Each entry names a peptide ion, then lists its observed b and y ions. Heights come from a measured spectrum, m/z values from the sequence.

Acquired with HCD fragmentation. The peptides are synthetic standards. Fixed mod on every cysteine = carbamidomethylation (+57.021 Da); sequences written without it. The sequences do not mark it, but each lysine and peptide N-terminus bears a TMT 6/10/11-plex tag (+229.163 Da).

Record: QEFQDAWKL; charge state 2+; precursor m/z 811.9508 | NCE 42
358.229 / 689 <b1>, 487.271 / 759 <b2>, 489.360 / 440 <y2>, 634.340 / 250 <b3>, 675.439 / 250 <y3>, 746.476 / 360 <y4>
762.398 / 260 <b4>, 861.503 / 130 <y5>, 877.425 / 999 <b5>, 948.462 / 330 <b6>, 989.562 / 80 <y6>, 1134.542 / 110 <b7>
1265.673 / 70 <y8>

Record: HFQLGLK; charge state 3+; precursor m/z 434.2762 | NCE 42
184.118 / 80 <b1++>, 257.652 / 40 <b2++>, 321.682 / 120 <b3++>, 367.229 / 999 <b1>, 376.276 / 470 <y1>, 489.360 / 120 <y2>
514.298 / 290 <b2>, 546.381 / 350 <y3>, 642.356 / 90 <b3>, 659.465 / 70 <y4>

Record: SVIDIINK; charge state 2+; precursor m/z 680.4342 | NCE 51
317.202 / 999 <b1>, 376.276 / 160 <y1>, 416.271 / 480 <b2>, 490.319 / 140 <y2>, 529.355 / 150 <b3>, 603.403 / 50 <y3>
644.382 / 909 <b4>, 716.487 / 20 <y4>, 757.466 / 40 <b5>

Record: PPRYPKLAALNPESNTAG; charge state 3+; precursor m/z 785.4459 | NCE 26
147.076 / 86 <y2>, 248.124 / 171 <y3>, 362.167 / 57 <y4>, 449.199 / 57 <y5>, 675.294 / 228 <y7>, 691.440 / 86 <b8++>
726.958 / 114 <b9++>, 783.500 / 257 <b10++>, 840.522 / 999 <b11++>, 953.569 / 514 <b13++>, 997.085 / 342 <b14++>, 1054.107 / 342 <b15++>